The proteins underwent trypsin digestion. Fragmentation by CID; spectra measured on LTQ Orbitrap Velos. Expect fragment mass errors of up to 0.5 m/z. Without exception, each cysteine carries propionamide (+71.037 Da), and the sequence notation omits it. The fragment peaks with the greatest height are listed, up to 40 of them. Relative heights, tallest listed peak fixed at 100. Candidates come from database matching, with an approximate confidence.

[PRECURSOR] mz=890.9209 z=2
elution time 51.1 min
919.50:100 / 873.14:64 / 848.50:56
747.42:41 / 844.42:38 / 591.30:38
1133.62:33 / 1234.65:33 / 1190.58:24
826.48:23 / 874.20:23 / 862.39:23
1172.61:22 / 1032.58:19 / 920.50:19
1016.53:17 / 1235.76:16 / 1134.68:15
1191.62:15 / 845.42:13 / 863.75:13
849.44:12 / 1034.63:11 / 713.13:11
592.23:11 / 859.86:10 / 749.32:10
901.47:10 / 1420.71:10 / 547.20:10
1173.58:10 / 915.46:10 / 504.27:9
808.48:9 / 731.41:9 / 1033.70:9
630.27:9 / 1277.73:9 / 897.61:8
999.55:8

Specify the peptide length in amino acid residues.
It has 17 residues.

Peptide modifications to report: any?
No modifications to list.

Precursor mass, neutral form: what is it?
1779.827 Da, i.e. (m/z − 1.00728) × 2.

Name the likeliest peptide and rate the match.
DGSTWTTIATGVSNENK, probability 99%

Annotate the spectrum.
504.27 [y4], 591.30 [y5], 747.42 [y7], 848.50 [y8], 919.50 [y9], 1032.58 [y10], 1133.62 [y11], 1234.65 [y12], 1420.71 [y13], 547.20 [b5], 749.32 [b7], 862.39 [b8], 1034.63 [b10], 1190.58 [b12], 1277.73 [b13], 901.47 [y9-H2O], 630.27 [b6-H2O], 731.41 [b7-H2O], 844.42 [b8-H2O], 915.46 [b9-H2O], 1016.53 [b10-H2O], 1172.61 [b12-H2O], 592.23 [y5 13C], 845.42 [b8-H2O 13C], 849.44 [y8 13C], 920.50 [y9 13C], 1033.70 [y10 13C], 1134.68 [y11 13C], 1173.58 [b12-H2O 13C], 1191.62 [b12 13C], 1235.76 [y12 13C]

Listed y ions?
y4, y5, y7, y8, y9, y10, y11, y12 and y13.